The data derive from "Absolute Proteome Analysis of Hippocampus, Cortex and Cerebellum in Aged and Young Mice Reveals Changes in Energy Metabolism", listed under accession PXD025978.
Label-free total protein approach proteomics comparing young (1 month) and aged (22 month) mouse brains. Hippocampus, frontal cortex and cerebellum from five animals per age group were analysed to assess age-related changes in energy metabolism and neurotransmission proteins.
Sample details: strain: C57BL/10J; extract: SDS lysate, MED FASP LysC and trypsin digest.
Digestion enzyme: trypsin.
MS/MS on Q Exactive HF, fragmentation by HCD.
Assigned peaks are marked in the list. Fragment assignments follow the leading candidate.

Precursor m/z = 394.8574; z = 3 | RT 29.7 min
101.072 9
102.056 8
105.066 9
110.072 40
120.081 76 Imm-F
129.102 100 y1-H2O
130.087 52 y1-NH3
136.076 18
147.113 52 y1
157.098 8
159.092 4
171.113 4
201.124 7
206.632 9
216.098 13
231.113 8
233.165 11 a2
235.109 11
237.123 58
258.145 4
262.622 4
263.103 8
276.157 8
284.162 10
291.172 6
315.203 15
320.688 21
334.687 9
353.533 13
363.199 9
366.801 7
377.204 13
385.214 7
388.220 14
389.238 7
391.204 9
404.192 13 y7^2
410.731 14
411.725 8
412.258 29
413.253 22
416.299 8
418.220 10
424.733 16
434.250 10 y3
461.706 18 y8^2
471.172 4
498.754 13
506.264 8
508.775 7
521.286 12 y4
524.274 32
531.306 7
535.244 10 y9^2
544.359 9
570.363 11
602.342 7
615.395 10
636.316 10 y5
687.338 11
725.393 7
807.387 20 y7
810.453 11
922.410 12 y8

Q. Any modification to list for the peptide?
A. No modification to report.

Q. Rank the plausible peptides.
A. IFDGNDSMRK [99%]